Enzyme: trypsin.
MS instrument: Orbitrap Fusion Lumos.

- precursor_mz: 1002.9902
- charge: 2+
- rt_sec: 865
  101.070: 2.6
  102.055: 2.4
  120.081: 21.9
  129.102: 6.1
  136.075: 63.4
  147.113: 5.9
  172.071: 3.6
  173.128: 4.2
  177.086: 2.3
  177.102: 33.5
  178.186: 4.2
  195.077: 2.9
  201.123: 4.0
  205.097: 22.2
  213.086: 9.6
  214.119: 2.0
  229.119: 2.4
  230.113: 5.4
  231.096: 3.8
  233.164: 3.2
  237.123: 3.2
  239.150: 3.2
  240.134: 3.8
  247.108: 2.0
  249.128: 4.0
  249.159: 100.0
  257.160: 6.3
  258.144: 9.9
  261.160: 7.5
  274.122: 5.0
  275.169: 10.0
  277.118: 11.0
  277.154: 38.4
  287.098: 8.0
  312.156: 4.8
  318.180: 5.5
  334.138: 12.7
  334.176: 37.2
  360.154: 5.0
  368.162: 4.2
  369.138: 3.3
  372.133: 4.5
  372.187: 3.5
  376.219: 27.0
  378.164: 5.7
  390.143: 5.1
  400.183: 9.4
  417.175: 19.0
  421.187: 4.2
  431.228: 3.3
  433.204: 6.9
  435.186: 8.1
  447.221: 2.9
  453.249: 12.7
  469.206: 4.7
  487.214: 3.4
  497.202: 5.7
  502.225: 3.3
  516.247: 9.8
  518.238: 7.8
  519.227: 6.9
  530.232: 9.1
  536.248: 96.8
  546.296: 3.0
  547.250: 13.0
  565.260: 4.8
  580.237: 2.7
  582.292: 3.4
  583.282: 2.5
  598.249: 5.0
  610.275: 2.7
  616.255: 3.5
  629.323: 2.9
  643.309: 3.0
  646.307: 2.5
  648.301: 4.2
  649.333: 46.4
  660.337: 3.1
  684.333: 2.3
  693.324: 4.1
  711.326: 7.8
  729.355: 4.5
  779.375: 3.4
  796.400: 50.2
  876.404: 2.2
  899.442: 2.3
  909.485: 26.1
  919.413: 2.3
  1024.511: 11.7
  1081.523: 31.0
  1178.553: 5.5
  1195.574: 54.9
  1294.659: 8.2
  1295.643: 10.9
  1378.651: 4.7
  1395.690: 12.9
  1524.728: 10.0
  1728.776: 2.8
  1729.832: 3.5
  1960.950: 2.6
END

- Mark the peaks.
  y1 +K 147.113 | y2 +Q 275.169 | y3 +T 376.219 | y4 +C[Carbamidomethyl] 536.248 | y5 +I 649.333 | y6 +F 796.400 | y7 +I 909.485 | y8 +D 1024.511 | y9 +G 1081.523 | y10 +N 1195.574 | y12 +TV 1395.690 | y13 +E 1524.728 | b2 +YI 277.154 | b3 +G 334.176 | b6 +FET 711.326 | y1-18 129.102 | y2-18 257.160 | y2-17 258.144 | y4-18 518.238 | y4-17 519.227 | y6-17 779.375 | y10-17 1178.553 | y12-17 1378.651 | b6-18 693.324 | a2 249.159 | int(NG) 172.071 | int(TV-28) 173.128 | int(GF-28) 177.102 | int(TV) 201.123 | int(GF) 205.097 | int(ET-18) 213.086 | int(VN) 214.119 | int(DI) 229.119 | int(TQ) 230.113 | int(ET) 231.096 | int(IF-28) 233.164 | int(IF) 261.160 | int(IC[Carbamidomethyl]) 274.122 | int(FE) 277.118 | int(NGD) 287.098 | int(IGF) 318.180 | int(GFE) 334.138 | int(FET-18) 360.154 | int(C[Carbamidomethyl]TQ-18) 372.133 | int(TVNG) 372.187 | int(FET) 378.164 | int(C[Carbamidomethyl]TQ) 390.143 | int(NGDI) 400.183 | int(FIC[Carbamidomethyl]) 421.187 | int(GDIF) 433.204 | int(GFET) 435.186 | int(IGFE) 447.221 | immonium Q 101.070 | immonium E 102.055 | immonium F 120.081 | immonium Y 136.075

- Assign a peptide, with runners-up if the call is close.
  1) YIGFETVNGDIFIC[Carbamidomethyl]TQK (confidence 0.99)

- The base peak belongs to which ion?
  Assignment for m/z 249.159: a2, i.e. the first 2 residues (YI), charge 1+, minus CO.